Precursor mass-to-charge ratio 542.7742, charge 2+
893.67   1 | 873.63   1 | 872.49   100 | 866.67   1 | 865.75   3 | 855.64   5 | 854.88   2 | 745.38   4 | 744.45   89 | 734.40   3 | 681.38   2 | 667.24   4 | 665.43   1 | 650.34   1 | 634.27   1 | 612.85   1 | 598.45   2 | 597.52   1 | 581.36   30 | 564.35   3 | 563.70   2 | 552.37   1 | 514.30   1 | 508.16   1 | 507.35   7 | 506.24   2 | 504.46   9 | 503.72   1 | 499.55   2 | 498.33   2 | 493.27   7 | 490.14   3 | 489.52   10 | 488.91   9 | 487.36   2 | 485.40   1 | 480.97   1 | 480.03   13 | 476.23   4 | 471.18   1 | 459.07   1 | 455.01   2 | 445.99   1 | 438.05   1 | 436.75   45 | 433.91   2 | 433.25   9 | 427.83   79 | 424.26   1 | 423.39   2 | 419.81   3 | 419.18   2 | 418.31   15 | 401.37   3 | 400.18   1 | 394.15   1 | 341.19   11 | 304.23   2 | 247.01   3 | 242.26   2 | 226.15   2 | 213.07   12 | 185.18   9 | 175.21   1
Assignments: a2 185.18; b2 213.07; y2 304.23; b3 341.19; y3-NH3 401.37; y3 418.31; y3+i 419.18; y6-H2O²⁺ 427.83; y6²⁺ 436.75; y7²⁺ 493.27; b4 504.46; y4-NH3 564.35; y4 581.36; b5 667.24; y5 744.45; y5+i 745.38; y6 872.49; y6+i 873.63
Likeliest peptide: VIQYYNER
How sure: secure
Mods: none; Formula: C49H73N13O15; Monoisotopic mass: 1083.5349 Da; Precursor mass error: -1.0 ppm; Backbone bonds with an ion: 6 of 7; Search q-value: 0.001; Precursor neutral mass: 1083.534 Da

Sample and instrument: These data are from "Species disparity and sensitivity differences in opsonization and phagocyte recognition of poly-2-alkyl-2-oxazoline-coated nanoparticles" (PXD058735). The study compares how serum proteins from mouse, pig and human coat (opsonize) polystyrene nanoparticles carrying poly-2-methyl-2-oxazoline or poly-2-ethyl-2-oxazoline, and how this affects uptake by phagocytes. Nanoparticle-bound proteins were identified by label-free, TMT and gel-band proteomics under conditions such as divalent cations, chelators or GlcNAc. Only one run is deposited. Peptides were produced with trypsin as the protease. Instrument and fragmentation method: LTQ Orbitrap, CID. MS2 resolution: low (0.5 m/z tolerance).